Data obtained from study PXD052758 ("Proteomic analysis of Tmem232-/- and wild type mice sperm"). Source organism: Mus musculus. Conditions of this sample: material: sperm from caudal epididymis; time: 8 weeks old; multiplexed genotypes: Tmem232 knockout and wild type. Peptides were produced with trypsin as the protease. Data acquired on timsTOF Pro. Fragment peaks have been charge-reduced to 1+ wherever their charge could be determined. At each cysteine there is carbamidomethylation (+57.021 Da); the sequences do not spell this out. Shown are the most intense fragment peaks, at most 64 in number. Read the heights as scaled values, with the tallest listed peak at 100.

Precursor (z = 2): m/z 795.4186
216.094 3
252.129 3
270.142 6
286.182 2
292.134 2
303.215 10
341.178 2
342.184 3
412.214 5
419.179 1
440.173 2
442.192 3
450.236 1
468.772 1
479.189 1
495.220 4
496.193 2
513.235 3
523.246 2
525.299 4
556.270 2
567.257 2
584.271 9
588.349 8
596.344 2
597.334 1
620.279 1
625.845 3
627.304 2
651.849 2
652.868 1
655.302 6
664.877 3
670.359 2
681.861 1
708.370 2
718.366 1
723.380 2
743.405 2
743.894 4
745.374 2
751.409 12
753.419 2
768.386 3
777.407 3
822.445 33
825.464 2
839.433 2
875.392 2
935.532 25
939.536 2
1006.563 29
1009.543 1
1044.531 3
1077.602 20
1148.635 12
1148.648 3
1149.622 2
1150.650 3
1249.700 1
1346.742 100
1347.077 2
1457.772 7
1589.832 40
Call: NEPTAAAIAYGLDKR (very strong, 99%)
Elemental formula: C69H112N20O23 | Theoretical neutral mass: 1588.8209 Da | Precursor mass error: +1.1 ppm | Intensity explained: 76% | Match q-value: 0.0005 | Cleavage: one end was not made by the enzyme
Peaks accounted for: y(2) +KR (303.215), y(5) +GLD (588.349), y(6) +Y (751.409), y(7) +A (822.445), y(8) +I (935.532), y(9) +A (1006.563), y(10) +A (1077.602), y(11) +A (1148.648), y(12) +T (1249.700), y(13) +P (1346.742), b(4) (442.192), b(5) +A (513.235), b(6) +A (584.271), b(7) +A (655.302), b(8) +I (768.386), b(9) +A (839.433), b(14)++ (708.370), y(13)-H2O++ (664.877), y(14)-H2O (1457.772), b(5)-H2O (495.220), a(2) (216.094), a(6) (556.270), p (1589.832)